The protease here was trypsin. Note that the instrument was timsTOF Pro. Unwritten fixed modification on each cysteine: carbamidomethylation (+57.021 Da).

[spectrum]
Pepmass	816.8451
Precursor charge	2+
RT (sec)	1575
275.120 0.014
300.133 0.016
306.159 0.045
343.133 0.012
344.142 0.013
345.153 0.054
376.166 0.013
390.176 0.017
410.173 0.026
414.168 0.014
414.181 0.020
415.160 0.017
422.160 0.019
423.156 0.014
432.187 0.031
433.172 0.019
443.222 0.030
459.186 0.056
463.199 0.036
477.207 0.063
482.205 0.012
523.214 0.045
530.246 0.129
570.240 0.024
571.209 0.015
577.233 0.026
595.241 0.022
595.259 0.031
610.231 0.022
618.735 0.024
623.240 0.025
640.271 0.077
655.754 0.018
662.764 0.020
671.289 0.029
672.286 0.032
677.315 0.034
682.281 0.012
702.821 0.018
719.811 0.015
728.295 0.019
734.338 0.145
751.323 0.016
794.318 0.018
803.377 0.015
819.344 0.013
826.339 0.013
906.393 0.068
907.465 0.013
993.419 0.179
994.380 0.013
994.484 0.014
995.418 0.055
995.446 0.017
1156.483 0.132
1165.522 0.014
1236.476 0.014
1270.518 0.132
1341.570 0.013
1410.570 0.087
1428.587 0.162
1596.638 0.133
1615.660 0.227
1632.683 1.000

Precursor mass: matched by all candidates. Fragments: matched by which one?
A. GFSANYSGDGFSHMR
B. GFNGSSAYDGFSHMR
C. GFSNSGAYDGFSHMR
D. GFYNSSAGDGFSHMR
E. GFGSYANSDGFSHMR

A
Matching the b and y ions to the spectrum gives 14 for A, 8 for B, 8 for C, 8 for D and 6 for E.

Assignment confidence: 0.99
Labelled peaks: [(306.159, "y_2"), (443.222, "y_3"), (530.246, "y_4"), (677.315, "y_5"), (734.338, "y_6"), (906.393, "y_8"), (993.419, "y_9"), (1156.483, "y_10"), (1270.518, "y_11"), (1341.570, "y_12"), (671.289, "y_12(2+)"), (1428.587, "y_13"), (477.207, "b_5"), (640.271, "b_6"), (570.240, "y_10-17(2+)"), (662.764, "y_12-17(2+)"), (1410.570, "y_13-18"), (345.153, "b_4-18"), (623.240, "b_6-17"), (655.754, "b_13-17(2+)"), (1632.683, "precursor")]